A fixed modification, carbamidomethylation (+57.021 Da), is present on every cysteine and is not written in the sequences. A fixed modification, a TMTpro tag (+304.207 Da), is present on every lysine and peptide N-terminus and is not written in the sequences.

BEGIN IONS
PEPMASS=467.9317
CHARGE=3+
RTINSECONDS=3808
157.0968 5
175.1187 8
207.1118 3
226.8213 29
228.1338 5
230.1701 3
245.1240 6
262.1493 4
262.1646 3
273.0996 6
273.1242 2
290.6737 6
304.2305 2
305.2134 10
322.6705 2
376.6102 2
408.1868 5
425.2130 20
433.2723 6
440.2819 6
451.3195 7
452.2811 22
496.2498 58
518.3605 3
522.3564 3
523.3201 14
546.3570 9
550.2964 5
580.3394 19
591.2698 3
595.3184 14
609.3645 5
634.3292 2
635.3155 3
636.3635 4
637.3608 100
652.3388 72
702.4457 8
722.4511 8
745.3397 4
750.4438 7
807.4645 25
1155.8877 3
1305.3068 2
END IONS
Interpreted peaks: 175.1187 y1 +R, 262.1493 y2 +S, 425.2130 y3 +Y, 496.2498 y4 +A, 595.3184 y5 +V, 652.3388 y6 +G, 452.2811 b1 +F, 523.3201 b2 +A, 580.3394 b3 +G, 637.3608 b4 +G, 750.4438 b5 +I, 807.4645 b6 +G, 245.1240 y2-NH3, 408.1868 y3-NH3, 634.3292 y6-H2O, 635.3155 y6-NH3, 609.3645 a4, 722.4511 a5, 157.0968 int GV, 228.1338 int GGI, 305.2134 intact tag
Candidates, best first:
1. FAGGIGVAYSR	0.99
Theoretical neutral mass: 1400.7737 Da
Mass error: -0.3 ppm
Intensity explained: 77%
From protein: Ribonucleoside-diphosphate reductase (nrdA, Q6MLM3)
Position in protein: 246-256
Organism: Bdellovibrio bacteriovorus
Measured neutral mass: 1400.773 Da
Stretches of unproven order: none

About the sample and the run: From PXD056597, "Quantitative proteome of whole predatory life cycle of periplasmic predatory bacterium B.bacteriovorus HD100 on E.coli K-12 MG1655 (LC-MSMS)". Sample from Bdellovibrio bacteriovorus HD100. Sample details: strain: HD100 and K-12 MG1655; material: cell pellet; genotype: wild type; medium: Ca/HEPES buffer. enzyme=trypsin. Instrument: Orbitrap Fusion Lumos.